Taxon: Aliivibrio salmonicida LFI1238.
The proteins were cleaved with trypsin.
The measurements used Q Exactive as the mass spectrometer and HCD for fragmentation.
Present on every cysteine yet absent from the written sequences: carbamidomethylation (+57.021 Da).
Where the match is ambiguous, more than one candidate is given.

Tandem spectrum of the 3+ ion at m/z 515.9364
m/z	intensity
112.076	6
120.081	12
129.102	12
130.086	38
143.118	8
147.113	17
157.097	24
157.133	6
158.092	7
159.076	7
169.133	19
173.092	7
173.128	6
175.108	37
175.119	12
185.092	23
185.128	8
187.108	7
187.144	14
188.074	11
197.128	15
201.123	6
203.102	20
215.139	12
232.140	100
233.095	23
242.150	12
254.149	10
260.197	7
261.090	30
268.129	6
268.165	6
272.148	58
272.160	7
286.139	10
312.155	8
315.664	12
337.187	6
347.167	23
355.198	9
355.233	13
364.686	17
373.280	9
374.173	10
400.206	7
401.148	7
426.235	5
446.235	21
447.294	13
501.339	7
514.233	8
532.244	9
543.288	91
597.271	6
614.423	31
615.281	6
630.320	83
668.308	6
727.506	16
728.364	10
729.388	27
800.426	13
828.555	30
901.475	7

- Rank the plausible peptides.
  MELSALTAVSPVDGR
Match probability: 0.99

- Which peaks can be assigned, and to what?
  157.097	internal-SP-CO
157.133	internal-AL-CO
158.092	y1-NH3+
159.076	internal-SA
169.133	internal-PV-CO
173.092	internal-TA
173.128	internal-LS-CO
175.119	y1+
185.092	internal-SP
185.128	internal-AL
187.108	internal-VS
187.144	internal-LT-CO
197.128	internal-PV
201.123	internal-LS
215.139	internal-LT
232.140	y2+
233.095	a2+
254.149	internal-LSA-H2O
261.090	b2+
272.148	y5++
272.160	internal-LSA
312.155	internal-PVD
315.664	y6++
347.167	y3+
355.198	internal-AVSP
374.173	b3+
446.235	y4+
514.233	b5-H2O+
532.244	b5+
543.288	y5+
630.320	y6+
728.364	b7-H2O+
729.388	y7+
800.426	y8+
901.475	y9+
Further peaks fit a co-eluting peptide: TTTILQLLK, 2+, precursor 515.83. Ions: y1+ 147.113, b2+ 203.102, y2+ 260.197, y3+ 373.280, y4+ 501.339, y5+ 614.423, y6+ 727.506, y7+ 828.555